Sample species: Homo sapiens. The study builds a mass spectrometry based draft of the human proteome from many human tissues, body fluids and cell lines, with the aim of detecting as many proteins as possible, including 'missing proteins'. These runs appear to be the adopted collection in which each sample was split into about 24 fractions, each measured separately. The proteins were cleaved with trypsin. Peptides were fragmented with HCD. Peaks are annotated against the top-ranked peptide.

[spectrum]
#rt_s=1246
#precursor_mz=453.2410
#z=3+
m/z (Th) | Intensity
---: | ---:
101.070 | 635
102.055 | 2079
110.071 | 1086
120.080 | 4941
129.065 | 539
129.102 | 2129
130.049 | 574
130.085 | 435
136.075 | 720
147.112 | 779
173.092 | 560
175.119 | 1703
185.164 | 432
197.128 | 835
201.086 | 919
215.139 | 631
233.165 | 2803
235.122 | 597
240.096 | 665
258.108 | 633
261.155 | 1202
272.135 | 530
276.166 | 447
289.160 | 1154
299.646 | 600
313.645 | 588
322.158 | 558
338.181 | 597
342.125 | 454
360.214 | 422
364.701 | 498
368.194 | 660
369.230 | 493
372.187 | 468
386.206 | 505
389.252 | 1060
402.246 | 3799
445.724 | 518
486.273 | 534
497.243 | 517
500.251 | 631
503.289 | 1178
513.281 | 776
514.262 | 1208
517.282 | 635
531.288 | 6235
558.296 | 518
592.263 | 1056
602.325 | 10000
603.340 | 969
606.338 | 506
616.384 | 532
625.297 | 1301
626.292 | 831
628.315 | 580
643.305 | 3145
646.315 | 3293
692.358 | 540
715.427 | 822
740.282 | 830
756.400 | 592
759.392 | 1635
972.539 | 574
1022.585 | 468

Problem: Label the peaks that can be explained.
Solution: y1 175.119, y2 289.160, y3 402.246, y4 531.288, y5 602.325, b2 258.108, b3 386.206, b4 514.262, b5 643.305, b5++ 322.158, y2-NH3 272.135, y4-H2O 513.281, b2-H2O 240.096, b3-H2O 368.194, b5-H2O 625.297, b5-NH3++ 313.645, a1 129.065, int. AE-CO 173.092, int. AE 201.086, immonium Q 101.070, immonium E 102.055

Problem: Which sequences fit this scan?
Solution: (ac)-NTKQEIAEINR (0.99)

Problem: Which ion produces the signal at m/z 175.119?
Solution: The annotation at m/z 175.119 is y1, which stands for the last residue (R), charge 1+.

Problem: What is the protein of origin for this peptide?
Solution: Keratin, type II cytoskeletal 6A (KRT6A, P02538), residues 376 to 386 (not unique: other genes encoding it, 2).